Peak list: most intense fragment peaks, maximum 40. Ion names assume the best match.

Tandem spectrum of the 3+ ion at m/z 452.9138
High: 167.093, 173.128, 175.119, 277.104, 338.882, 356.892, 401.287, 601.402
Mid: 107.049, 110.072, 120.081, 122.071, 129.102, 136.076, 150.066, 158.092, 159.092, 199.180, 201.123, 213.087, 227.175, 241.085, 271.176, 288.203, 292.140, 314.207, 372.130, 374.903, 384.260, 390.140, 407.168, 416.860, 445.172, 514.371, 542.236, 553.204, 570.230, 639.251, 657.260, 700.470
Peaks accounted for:
  601.402 y5
  175.119 y1
  167.093 a1
  173.128 internal SL-CO
  401.287 y3
  136.076 immonium Y
  639.251 b5-H2O
  514.371 y4
  657.260 b5
  110.072 immonium H
  201.123 internal SL
  288.203 y2
  271.176 y2-NH3
  292.140 b2
  213.087 internal PD
  199.180 internal LL-CO
  227.175 internal LL
  570.230 b4
  314.207 internal SLL
  158.092 y1-NH3
  542.236 a4
  407.168 b3
  700.470 y6
  384.260 y3-NH3
Putative IDs:
#1 H(cam)PDYSVSLLLR (0.50)
#2 (cam)-HPDYSVSLLLR (0.20)
The site of the modification is ambiguous.
Observed mass: 1355.720 Da

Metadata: The sample material stems from Rattus norvegicus. Conditions of this sample: method: nanoLC-MS/MS, data-dependent acquisition, label-free. Proteins were digested with trypsin.